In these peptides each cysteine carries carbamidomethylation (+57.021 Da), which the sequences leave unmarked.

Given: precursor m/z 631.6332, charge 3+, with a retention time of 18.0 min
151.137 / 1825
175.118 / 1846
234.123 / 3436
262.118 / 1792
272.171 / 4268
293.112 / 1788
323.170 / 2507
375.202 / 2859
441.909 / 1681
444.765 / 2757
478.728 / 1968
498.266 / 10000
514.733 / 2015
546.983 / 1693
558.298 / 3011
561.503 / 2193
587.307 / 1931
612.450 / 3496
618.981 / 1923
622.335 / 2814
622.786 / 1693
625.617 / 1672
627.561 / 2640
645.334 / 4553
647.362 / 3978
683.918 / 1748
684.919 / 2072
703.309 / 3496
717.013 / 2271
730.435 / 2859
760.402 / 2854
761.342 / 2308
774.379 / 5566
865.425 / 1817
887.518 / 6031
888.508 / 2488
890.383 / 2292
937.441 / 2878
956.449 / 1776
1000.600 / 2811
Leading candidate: VK(gg)MPEQEYEFPEPR (prob. 90%)
Mods: a diglycine remnant of ubiquitin on K2; Calculated mass: 1891.8774 Da; Share of listed intensity explained: 31%; Bond coverage: 6 of 13; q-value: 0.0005; Taxon: Homo sapiens; Precursor neutral mass: 1891.878 Da
Fragment annotation: 498.266 -> y4, 774.379 -> y6, 645.334 -> y5, 272.171 -> y2, 937.441 -> y7, 323.170 -> y5²⁺, 478.728 -> b7²⁺, 175.118 -> y1, 956.449 -> b7

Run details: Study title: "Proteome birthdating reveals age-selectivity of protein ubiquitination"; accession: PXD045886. Sample source (organism): Homo sapiens. Recorded for this sample: treatment: vehicle (DMSO). For digestion, trypsin was used. The peptide ions were fragmented by HCD; the mass spectrometer was Orbitrap Fusion Lumos.